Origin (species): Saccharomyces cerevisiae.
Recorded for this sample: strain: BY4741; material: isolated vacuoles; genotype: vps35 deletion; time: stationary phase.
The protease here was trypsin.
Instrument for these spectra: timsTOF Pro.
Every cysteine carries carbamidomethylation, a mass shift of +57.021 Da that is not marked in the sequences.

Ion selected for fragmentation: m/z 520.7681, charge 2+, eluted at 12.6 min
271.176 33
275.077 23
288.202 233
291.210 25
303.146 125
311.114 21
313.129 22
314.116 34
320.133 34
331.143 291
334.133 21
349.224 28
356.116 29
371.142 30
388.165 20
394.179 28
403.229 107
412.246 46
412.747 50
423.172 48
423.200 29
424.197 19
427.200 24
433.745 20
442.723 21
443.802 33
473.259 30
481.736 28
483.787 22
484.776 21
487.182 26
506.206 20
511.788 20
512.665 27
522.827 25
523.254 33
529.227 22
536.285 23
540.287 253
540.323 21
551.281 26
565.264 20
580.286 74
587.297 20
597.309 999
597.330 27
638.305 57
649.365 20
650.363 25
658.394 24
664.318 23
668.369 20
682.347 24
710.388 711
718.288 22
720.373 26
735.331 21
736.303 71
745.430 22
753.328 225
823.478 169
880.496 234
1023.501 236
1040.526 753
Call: CGLLGHDLR (0.99)
Calculated monoisotopic mass: 1039.5233 Da
Precursor mass error: -1.6 ppm
Share of listed intensity explained: 76%
Cleavages seen: 7 of 8
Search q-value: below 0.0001
Precursor neutral mass: 1039.522 Da
Peak annotations: y2-NH3 at 271.176 | y2 at 288.202 | a3 at 303.146 | b3-H2O at 313.129 | b3 at 331.143 | y3 at 403.229 | y7++ at 412.246 | internal LGHD at 423.200 | y4-NH3 at 523.254 | y4 at 540.287 | y5-NH3 at 580.286 | y5 at 597.309 | b6 at 638.305 | y6 at 710.388 | b7-H2O at 735.331 | b7 at 753.328 | y7 at 823.478 | y8 at 880.496 | precursor at 1040.526